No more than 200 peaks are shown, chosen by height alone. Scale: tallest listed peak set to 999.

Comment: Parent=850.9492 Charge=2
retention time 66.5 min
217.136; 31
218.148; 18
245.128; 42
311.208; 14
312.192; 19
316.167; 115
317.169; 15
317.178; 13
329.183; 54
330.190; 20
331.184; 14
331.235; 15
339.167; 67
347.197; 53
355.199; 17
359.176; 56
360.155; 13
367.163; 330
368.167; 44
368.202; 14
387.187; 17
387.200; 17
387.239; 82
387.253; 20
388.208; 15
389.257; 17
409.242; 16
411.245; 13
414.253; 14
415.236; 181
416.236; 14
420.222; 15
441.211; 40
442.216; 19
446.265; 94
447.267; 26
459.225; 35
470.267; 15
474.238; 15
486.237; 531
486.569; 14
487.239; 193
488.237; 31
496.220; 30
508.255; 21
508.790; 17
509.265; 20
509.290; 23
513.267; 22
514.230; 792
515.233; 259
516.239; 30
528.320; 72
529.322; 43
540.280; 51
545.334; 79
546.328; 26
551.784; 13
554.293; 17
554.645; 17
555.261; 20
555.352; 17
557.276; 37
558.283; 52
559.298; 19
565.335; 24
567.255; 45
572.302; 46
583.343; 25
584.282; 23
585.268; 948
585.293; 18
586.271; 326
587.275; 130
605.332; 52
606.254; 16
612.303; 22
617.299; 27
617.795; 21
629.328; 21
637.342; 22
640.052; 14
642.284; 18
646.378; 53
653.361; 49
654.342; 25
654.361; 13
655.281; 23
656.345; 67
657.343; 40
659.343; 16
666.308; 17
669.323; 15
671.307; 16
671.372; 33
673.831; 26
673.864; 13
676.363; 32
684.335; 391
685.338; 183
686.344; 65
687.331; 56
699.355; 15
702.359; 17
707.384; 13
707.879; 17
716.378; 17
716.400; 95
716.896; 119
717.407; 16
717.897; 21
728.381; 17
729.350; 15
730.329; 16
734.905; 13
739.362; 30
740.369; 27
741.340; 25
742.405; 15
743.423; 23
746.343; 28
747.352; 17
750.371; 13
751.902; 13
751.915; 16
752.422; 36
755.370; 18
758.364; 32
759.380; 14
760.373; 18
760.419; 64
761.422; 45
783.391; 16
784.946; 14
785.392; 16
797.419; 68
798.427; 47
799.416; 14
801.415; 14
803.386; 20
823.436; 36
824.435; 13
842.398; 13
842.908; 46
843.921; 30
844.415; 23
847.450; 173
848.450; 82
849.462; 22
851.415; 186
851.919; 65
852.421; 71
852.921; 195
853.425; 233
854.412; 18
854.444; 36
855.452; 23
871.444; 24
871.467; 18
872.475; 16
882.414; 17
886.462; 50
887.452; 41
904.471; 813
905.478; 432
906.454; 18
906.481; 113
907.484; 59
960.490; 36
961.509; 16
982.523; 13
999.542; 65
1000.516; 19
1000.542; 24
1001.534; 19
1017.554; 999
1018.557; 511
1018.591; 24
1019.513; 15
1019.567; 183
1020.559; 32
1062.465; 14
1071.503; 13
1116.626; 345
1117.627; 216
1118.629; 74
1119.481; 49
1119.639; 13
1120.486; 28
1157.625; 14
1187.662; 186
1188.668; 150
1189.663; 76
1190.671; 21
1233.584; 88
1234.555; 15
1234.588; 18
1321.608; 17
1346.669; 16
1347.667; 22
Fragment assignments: 1017.554 (y10+); 585.268 (b6+); 904.471 (y9+); 514.230 (b5+); 486.237 (a5+); 1018.557 (y10+ 13C); 905.478 (y9+ 13C); 684.335 (b7+); 1116.626 (y11+); 367.163 (b4+); 586.271 (b6+ 13C); 515.233 (b5+ 13C); 1117.627 (y11+ 13C); 487.239 (a5+ 13C); 1187.662 (y12+); 1019.567 (y10+ 13C2); 685.338 (b7+ 13C); 415.236 (internal PFAV); 847.450 (y8+); 1188.668 (y12+ 13C); 587.275 (b6+ 13C2); 716.896 (y14++ 13C); 316.167 (internal APF); 906.481 (y9+ 13C2); 716.400 (y14++); 446.265 (y4+); 848.450 (y8+ 13C); 545.334 (y5+); 1189.663 (y12+ 13C2); 1118.629 (y11+ 13C2); 528.320 (internal PFAVI); 797.419 (b8+); 339.167 (a4+); 656.345 (a7+); 686.344 (b7+ 13C2); 999.542 (y10-H2O+); 760.419 (y7+); 907.484 (y9+ 13C3); 329.183 (y3-H2O+); 646.378 (y6+); 347.197 (y3+); 886.462 (y9-H2O+); 798.427 (b8+ 13C); 761.422 (y7+ 13C); 567.255 (b6-H2O+); 368.167 (b4+ 13C); 529.322 (internal PFAVI 13C); 245.128 (internal PF); 887.452 (y9-NH3+); 657.343 (a7+ 13C); 557.276 (a6+); 854.444 (b9+); 217.136 (internal PF-CO); 516.239 (b5+ 13C2); 496.220 (b5-H2O+); 447.267 (y4+ 13C); 1000.542 (y10-H2O+ 13C); 509.290 (y10++); 855.452 (b9+ 13C); 1190.671 (y12+ 13C3); 330.190 (y3-H2O+ 13C); 1000.516 (y10-NH3+); 218.148 (y2+); 387.200 (internal APFA); 707.879 (y14-NH3++); 751.915 (y15++); 742.405 (y7-H2O+); 317.169 (internal APF 13C); 416.236 (internal PFAV 13C); 360.155 (internal GSNT); 1119.639 (y11+ 13C3); 707.384 (y14-H2O++)
Candidates:
1. (pyro)-ESAPFAVIGSNTVVEAK, probability 75%
Neutral mass: 1699.884 Da

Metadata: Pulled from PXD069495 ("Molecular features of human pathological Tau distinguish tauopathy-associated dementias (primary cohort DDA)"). The sample was prepared from Homo sapiens. Sample details: material: cerebral cortex; clinical group: chronic traumatic encephalopathy; extract: sarkosyl-insoluble fraction. Peptides were produced with trypsin as the protease. Note that the instrument was timsTOF Pro.